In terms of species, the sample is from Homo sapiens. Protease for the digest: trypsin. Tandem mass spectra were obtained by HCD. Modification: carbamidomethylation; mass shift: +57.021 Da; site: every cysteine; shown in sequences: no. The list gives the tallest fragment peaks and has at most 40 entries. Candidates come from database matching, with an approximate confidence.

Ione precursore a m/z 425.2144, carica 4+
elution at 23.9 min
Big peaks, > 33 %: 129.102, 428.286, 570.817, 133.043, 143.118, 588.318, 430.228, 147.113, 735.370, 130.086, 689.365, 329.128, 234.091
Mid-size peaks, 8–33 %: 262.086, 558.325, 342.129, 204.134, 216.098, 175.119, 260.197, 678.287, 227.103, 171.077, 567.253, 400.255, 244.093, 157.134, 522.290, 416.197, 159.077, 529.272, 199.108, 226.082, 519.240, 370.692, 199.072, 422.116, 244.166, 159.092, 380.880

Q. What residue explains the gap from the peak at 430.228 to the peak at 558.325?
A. The separation is 128.097, consistent with lysine (K) at residue mass 128.095.

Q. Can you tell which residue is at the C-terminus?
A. K (lysine).

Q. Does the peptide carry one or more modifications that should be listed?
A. No modification to report.

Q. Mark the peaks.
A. 147.113 = y(1), 204.134 = y(2), 430.228 = y(4), 558.325 = y(5), 400.255 = y(7)++, 522.290 = y(9)++, 570.817 = y(10)++, 380.880 = y(10)+++, 244.093 = b(2), 129.102 = y(1)-H2O, 130.086 = y(1)-NH3, 226.082 = b(2)-H2O, 216.098 = a(2), 342.129 = internal-PED

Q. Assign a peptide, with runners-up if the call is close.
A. NEQGEPEDLKKPEGK
ID confidence: secure, 99%

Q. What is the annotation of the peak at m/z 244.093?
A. Assignment for m/z 244.093: b(2), i.e. the first 2 residues (NE), charge 1+.